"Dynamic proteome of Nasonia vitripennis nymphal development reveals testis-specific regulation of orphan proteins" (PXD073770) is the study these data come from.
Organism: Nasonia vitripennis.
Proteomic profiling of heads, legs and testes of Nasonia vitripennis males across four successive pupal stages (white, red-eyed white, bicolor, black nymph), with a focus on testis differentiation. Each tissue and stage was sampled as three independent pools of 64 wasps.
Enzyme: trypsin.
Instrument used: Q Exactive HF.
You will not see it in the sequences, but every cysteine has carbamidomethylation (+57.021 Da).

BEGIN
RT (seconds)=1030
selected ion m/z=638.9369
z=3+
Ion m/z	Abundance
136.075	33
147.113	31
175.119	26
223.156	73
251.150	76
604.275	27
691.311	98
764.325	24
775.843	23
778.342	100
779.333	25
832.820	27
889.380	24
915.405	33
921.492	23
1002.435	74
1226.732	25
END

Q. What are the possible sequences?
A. HLDDDVSMSHSSNNNSR
Estimated confidence: 0.99

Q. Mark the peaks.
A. 175.119: y1; 223.156: a2; 251.150: b2; 604.275: y5; 691.311: y6; 764.325: b7-18; 778.342: y7; 889.380: y16^2; 915.405: y8; 1002.435: y9

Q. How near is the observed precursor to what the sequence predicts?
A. The calculated m/z equals 638.9380; accordingly, the error equals -1.7 ppm.

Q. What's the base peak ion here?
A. Peak m/z 778.342 -> y7: the last 7 residues (SSNNNSR), charge 1+.

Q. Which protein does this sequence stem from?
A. Nuclear RNA export factor 1 (A0A7M7G1K2), residues 70 to 86.